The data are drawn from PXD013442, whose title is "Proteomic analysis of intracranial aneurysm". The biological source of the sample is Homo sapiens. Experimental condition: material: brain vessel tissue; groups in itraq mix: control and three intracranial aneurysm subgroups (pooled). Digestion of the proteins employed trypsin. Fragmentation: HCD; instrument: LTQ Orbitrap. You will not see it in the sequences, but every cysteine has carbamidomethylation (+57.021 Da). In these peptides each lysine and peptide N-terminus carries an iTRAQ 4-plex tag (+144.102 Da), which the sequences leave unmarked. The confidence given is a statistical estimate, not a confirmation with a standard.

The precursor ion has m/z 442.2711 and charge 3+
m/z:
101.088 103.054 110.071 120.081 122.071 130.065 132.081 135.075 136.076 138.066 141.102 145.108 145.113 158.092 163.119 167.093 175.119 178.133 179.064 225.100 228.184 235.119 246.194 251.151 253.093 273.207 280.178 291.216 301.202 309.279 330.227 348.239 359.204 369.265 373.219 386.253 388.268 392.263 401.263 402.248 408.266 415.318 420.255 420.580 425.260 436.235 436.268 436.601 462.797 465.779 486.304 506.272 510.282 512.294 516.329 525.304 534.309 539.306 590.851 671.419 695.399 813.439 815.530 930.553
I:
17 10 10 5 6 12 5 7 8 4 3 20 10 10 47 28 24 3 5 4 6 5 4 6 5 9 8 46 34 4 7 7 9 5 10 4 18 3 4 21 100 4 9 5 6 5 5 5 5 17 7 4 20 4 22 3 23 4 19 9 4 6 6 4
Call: LHN[Deamidated]GKLPTR
Estimated confidence: 0.98
Chemical formula: C53[13C]6H101N17[15N]2O15
Precursor mass error: +3.6 ppm
Bonds covered: 6 of 8
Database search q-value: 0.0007
Neutral mass: 1323.791 Da
Residues whose order the peaks leave open: G4-K5, P7-T8
What each peak is: y6++ 408.266, y1 175.119, y8++ 534.309, b3 510.282, y7++ 465.779, H immonium 110.071, y3 373.219, y1-NH3 158.092, b5++ 420.255, y4 486.304, y6 815.530, precursor-NH3+++ 436.601, precursor-H2O+++ 436.268, y7 930.553, y8-H2O++ 525.304